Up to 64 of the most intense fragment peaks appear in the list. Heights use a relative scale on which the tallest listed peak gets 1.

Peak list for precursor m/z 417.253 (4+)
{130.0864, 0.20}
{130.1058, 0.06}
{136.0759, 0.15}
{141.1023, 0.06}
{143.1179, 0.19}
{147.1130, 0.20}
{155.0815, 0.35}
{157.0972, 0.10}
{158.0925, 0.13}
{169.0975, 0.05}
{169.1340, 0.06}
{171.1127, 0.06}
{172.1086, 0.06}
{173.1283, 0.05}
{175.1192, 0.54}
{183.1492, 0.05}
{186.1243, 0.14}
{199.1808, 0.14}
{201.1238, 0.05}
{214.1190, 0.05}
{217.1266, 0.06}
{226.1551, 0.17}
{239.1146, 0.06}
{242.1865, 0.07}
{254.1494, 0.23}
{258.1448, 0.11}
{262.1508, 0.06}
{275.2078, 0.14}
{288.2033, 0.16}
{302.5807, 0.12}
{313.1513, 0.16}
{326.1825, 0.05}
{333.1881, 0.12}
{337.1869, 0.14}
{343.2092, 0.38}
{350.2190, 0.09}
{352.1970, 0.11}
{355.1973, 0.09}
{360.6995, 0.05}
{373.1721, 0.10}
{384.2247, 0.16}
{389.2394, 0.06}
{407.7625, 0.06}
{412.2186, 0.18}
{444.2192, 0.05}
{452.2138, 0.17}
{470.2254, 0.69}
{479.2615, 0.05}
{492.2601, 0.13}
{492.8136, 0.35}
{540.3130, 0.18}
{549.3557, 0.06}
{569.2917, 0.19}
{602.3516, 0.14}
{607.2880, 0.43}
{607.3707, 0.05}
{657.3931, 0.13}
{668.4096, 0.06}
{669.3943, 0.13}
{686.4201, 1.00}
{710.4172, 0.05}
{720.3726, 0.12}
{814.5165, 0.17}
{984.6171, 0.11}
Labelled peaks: 147.11 (y(1) +K) | 275.21 (y(2) +K) | 686.42 (y(6)) | 814.52 (y(7) +K) | 407.76 (y(7)^2) | 984.62 (y(9) +GL) | 492.81 (y(9)^2) | 549.36 (y(10)^2 +I) | 657.39 (y(12)^2 +TD) | 254.15 (b(3) +VPG) | 569.29 (b(6) +VTD) | 130.09 (y(1)-NH3) | 668.41 (y(6)-H2O) | 669.39 (y(6)-NH3) | 169.13 (a(2)) | 226.16 (a(3)) | 258.14 (internal GVT) | 313.15 (internal PTN) | 355.20 (internal PGVT) | 373.17 (internal GVTD) | 412.22 (internal PTNV) | 470.23 (internal PGVTD) | 540.31 (internal PTNVK)
Call: VPGVTDIGLKPTNVKK
Certainty: confident, 99%
Monoisotopic mass: 1664.9825 Da
Explained intensity: 48%
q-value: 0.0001
Source protein: Peroxisomal fatty acid beta-oxidation multifunctional protein (KK1_013290, A0A151TIU1)
Protein's organism: Cajanus cajan
Precursor neutral mass: 1664.983 Da
Residues whose order the peaks leave open: V1-G3, T5-D6, G8-L9, P11-V14

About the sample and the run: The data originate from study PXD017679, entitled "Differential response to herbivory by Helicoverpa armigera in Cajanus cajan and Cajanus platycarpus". The biological material was derived from Cajanus cajan. Experimental condition: material: leaf. Digestion: trypsin. Run on Q Exactive HF.